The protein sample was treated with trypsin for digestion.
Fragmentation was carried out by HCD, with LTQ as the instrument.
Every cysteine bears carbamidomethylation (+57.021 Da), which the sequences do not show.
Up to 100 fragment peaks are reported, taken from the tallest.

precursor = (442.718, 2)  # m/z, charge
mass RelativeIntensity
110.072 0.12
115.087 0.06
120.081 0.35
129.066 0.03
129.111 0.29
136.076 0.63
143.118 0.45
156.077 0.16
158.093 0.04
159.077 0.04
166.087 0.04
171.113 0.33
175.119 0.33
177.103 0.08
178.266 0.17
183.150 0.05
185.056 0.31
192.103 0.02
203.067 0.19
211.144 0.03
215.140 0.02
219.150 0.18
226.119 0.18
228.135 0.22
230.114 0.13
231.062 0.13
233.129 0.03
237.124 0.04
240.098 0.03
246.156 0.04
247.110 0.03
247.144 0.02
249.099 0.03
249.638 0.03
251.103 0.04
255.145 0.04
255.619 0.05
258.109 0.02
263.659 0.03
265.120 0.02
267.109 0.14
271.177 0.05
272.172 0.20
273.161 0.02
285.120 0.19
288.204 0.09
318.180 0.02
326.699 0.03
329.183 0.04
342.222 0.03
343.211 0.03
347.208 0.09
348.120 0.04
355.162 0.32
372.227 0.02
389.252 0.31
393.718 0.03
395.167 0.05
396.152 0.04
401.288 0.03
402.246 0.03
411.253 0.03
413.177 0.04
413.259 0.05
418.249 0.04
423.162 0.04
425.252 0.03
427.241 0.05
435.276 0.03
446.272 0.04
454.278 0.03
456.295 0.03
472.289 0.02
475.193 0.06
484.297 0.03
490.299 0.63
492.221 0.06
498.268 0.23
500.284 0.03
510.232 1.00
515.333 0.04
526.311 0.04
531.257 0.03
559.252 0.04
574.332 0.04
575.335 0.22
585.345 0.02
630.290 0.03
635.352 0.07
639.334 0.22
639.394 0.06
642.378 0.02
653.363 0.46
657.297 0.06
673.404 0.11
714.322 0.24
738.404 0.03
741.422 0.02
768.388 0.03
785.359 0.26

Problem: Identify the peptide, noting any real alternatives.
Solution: {"VAGFPQEH": "very strong"}

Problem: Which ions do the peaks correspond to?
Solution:
mz,ion
110.072,H immonium
120.081,F immonium
143.118,a2
156.077,y1
171.113,b2
228.135,b3
255.619,y4++
267.109,y2-H2O
285.120,y2
355.162,PQE internal
395.167,y3-H2O
396.152,y3-NH3
413.177,y3
492.221,y4-H2O
510.232,y4
657.297,y5
714.322,y6
785.359,y7

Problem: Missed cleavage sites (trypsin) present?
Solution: No site was missed.

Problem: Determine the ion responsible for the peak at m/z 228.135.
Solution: The annotation at m/z 228.135 is b3, which stands for the first 3 residues (VAG), charge 1+.

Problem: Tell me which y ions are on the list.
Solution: y1, y2, y3, y4, y5, y6 and y7.